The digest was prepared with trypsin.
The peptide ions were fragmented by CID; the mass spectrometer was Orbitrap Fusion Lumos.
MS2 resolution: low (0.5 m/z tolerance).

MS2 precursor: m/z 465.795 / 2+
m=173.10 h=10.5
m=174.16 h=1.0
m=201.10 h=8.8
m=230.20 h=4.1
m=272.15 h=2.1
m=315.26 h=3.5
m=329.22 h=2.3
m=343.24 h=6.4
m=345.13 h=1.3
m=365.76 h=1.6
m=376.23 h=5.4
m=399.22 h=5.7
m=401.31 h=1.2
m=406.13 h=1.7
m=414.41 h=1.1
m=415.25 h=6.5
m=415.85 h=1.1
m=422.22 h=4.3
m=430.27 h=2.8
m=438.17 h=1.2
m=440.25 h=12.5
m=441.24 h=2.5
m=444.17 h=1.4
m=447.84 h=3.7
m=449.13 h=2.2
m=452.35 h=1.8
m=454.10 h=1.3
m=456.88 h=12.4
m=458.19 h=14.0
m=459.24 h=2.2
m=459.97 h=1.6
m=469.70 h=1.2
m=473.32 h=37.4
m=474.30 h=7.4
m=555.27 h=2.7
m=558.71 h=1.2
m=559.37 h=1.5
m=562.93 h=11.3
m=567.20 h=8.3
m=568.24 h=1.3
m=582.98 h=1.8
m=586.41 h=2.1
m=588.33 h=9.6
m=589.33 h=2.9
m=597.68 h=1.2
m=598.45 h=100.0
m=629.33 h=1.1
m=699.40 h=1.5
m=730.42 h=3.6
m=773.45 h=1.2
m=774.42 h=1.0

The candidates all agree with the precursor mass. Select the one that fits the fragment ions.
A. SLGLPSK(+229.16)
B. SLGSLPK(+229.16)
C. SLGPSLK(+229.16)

Candidate B. The number of matched b and y ions is 6 for A, 10 for B and 6 for C.

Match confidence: high, 95%
Fragment annotation: [(376.23, "y_1"), (473.32, "y_2"), (586.41, "y_3"), (730.42, "y_5"), (422.22, "y_6++"), (201.10, "b_2"), (458.19, "b_5"), (555.27, "b_6"), (440.25, "b_5-H2O"), (173.10, "a_2"), (230.20, "a_3"), (430.27, "a_5"), (456.88, "precursor-H2O++"), (459.24, "b_5 iso1"), (474.30, "y_2 iso1")]